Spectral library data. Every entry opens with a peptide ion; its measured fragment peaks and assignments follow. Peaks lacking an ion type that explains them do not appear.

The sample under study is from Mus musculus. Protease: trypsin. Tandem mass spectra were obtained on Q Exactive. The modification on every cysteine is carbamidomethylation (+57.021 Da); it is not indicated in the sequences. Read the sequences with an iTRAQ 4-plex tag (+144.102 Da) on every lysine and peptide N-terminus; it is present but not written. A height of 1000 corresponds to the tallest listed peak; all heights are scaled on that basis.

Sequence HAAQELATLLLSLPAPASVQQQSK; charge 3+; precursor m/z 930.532
101.071|36 [imm Q]
141.102|76 [internal PA-CO]
145.108|91 [intact tag]
169.097|135 [internal PA]
215.139|52 [internal TL]
238.118|78 [internal PAS-H2O]
256.129|95 [internal PAS]
291.215|206 [y1]
337.186|126 [internal PAPA]
341.175|318 [b5 2+]
353.206|76 [b2]
355.197|70 [internal PASV]
378.246|240 [y2]
397.717|417 [b6 2+]
424.243|97 [b3]
433.235|240 [b7 2+]
474.754|1000 [b8-H2O 2+]
483.258|95 [internal PASVQ]
483.759|267 [b8 2+]
489.278|65 [y3-NH3]
506.306|132 [y3]
531.296|138 [b9-H2O 2+]
552.302|174 [b4]
558.813|78 [y9 2+]
617.339|134 [y4-NH3]
634.364|106 [y4]
681.344|623 [b5]
744.408|124 [y5-H2O]
762.422|168 [y5]
794.430|439 [b6]
861.495|73 [y6]
865.467|342 [b7]
948.503|683 [b8-H2O]
966.509|119 [b8]
1061.586|130 [b9-H2O]
1079.588|59 [b9]
1116.610|270 [y9]
1187.649|75 [y10]
1192.670|94 [b10]
1284.699|236 [y11]
Posterior probability: 0.99

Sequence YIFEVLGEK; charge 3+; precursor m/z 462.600
102.055|67 [imm E]
120.081|308 [imm F]
136.076|86 [imm Y]
145.109|366 [intact tag]
280.178|59 [a1]
291.215|911 [y1]
308.173|364 [b1]
393.262|60 [a2]
402.247|100 [y2-H2O]
420.257|173 [y2]
421.257|412 [b2]
459.269|55 [y3-H2O]
477.279|1000 [y3]
540.331|144 [a3]
568.326|343 [b3]
590.363|229 [y4]
669.373|96 [a4]
697.368|752 [b4]
796.437|77 [b5]
Posterior probability: 0.99

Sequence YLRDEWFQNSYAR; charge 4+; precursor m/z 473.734
101.071|106 [imm Q]
120.081|1000 [imm F]
136.076|408 [imm Y]
145.109|322 [intact tag]
158.092|143 [y1-NH3]
159.092|353 [imm W]
175.119|523 [y1]
229.129|145 [y2-NH3]
246.156|732 [y2]
346.696|337 [b4 2+]
409.219|403 [y3]
411.217|634 [b5 2+]
431.155|72 [internal DEW]
496.252|240 [y4]
504.257|280 [b6 2+]
577.792|114 [b7 2+]
593.268|144 [y5-NH3]
610.295|349 [y5]
641.818|70 [b8 2+]
675.358|102 [b4-NH3]
692.386|94 [b4]
793.433|77 [a5]
804.401|76 [b5-NH3]
821.428|249 [b5]
979.513|85 [a6]
1007.507|191 [b6]
Posterior probability: 0.99

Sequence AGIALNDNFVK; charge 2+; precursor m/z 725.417
120.081|135 [imm F]
145.109|295 [intact tag]
188.151|227 [a1]
216.146|159 [b1]
230.077|93 [internal ND]
242.150|49 [internal GIA]
273.168|362 [b2]
291.215|1000 [y1]
344.119|58 [internal NDN]
358.257|610 [a3]
386.252|581 [b3]
390.283|397 [y2]
429.295|49 [a4]
457.289|639 [b4]
491.188|56 [internal NDNF]
537.352|156 [y3]
570.373|150 [b5]
634.369|57 [y4-NH3]
651.395|257 [y4]
684.418|83 [b6]
766.424|101 [y5]
799.444|164 [b7]
863.441|47 [y6-NH3]
880.465|150 [y6]
913.487|140 [b8]
993.549|126 [y7]
1060.553|71 [b9]
1064.586|153 [y8]
1234.692|56 [y10]
Posterior probability: 0.99

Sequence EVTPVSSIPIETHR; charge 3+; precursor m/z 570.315
110.071|349 [imm H]
145.108|357 [intact tag]
175.119|422 [y1]
274.152|131 [b1]
345.225|143 [a2]
376.706|144 [y6 2+]
413.225|128 [y3]
446.273|110 [a3]
456.258|248 [b3-H2O]
474.268|806 [b3]
542.268|243 [y4]
655.352|160 [y5]
670.391|153 [b5]
735.383|135 [y6-NH3]
739.412|131 [b6-H2O]
752.406|1000 [y6]
826.443|136 [b7-H2O]
Posterior probability: 0.99

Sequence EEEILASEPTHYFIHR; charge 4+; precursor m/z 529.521
102.055|96 [imm E]
110.071|265 [imm H]
120.081|723 [imm F]
136.076|421 [imm Y]
145.108|248 [intact tag]
175.119|632 [y1]
312.178|140 [y2]
403.195|115 [b2]
436.730|246 [y6 2+]
504.242|91 [a3]
532.238|1000 [b3]
535.780|286 [y8 2+]
572.329|205 [y4]
591.298|124 [y9-H2O 2+]
617.330|102 [a4]
645.322|584 [b4]
679.341|149 [y11 2+]
735.394|394 [y5]
758.406|103 [b5]
872.453|208 [y6]
973.499|116 [y7]
1070.553|247 [y8]
Posterior probability: 0.99